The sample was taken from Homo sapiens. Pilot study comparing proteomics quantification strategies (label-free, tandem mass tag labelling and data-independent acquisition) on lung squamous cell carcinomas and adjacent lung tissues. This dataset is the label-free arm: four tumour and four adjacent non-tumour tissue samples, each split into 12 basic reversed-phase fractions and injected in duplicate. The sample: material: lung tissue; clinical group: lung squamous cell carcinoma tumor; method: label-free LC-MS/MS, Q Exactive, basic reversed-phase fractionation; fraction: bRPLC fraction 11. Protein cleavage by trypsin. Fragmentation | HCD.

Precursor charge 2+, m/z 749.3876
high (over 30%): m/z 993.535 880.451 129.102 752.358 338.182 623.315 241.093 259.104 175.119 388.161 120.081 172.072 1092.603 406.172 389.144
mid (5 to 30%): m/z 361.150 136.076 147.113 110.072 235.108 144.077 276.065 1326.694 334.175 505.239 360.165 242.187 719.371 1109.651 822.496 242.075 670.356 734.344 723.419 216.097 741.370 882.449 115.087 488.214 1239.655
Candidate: [+43.0058]-QSFVLKEGVEYR (near certain, 99%)
Modifications: carbamylation on the N-terminus
Molecular formula: C67H104N18O21
Theoretical neutral mass: 1496.7623 Da
Mass error: -1.1 ppm
Bond coverage: 9 of 11
Species: Homo sapiens
Observed mass: 1496.761 Da
Stretches of unproven order: G8-E10
Annotation:
- 120.081: imm. F
- 136.076: imm. Y
- 144.077: a1
- 172.072: b1
- 175.119: y1
- 235.108: internal SF
- 241.093: b2-H2O
- 242.075: b2-NH3
- 242.187: internal LK
- 259.104: b2
- 334.175: internal SFV
- 338.182: y2
- 388.161: b3-H2O
- 389.144: b3-NH3
- 406.172: b3
- 488.214: b4-NH3
- 505.239: b4
- 623.315: y5
- 734.344: y6-H2O
- 752.358: y6
- 880.451: y7
- 993.535: y8
- 1092.603: y9
- 1326.694: y11